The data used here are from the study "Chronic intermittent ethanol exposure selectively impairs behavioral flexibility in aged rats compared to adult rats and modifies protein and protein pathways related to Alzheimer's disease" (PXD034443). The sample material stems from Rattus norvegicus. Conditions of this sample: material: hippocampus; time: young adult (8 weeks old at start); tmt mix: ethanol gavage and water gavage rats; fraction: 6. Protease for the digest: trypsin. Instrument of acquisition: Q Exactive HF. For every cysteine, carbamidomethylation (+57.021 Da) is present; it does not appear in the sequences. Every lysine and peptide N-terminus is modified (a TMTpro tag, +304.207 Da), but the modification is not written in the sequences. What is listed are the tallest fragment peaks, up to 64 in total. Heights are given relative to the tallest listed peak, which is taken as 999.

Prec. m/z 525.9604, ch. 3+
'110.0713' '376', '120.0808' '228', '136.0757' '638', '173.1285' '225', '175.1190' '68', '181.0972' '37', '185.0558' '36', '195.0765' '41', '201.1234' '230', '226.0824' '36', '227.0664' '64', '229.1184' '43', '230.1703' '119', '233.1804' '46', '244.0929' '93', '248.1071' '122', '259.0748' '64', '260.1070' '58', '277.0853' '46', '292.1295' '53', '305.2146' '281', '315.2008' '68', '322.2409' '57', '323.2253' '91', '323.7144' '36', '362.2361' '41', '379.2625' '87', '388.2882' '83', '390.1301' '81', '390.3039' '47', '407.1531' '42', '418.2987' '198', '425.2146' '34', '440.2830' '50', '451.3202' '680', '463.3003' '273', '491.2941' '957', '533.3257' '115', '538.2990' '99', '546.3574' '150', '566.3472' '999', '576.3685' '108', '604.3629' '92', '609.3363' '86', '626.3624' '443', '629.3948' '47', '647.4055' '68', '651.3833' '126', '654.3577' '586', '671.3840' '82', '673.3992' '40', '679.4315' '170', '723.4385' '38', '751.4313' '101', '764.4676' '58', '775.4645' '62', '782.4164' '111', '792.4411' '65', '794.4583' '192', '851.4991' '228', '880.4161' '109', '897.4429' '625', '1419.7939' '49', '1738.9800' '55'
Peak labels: 451.3202 is y1+ | 566.3472 is y2+ | 679.4315 is y3+ | 794.4583 is y4+ | 491.2941 is b1+ | 654.3577 is b2+ | 782.4164 is b3+ | 897.4429 is b4+ | 880.4161 is b4-NH3+ | 463.3003 is a1+ | 626.3624 is a2+ | 201.1234 is int. DL-CO | 229.1184 is int. DL | 244.0929 is int. QD | 292.1295 is int. YQ | 407.1531 is int. YQD | 136.0757 is Y immonium | 305.2146 is cleaved tag
Best match: WYQDLDK
Probability correct: 99%
Modified residues: only the fixed ones | Molecular formula: C61[13C]14H112N12[15N]4O20 | Calculated monoisotopic mass: 1574.8590 Da | Mass error: +0.2 ppm | Intensity explained: 61% | Backbone bonds with an ion: 6 of 6 | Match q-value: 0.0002 | Species: Rattus norvegicus | Order taken from the database: none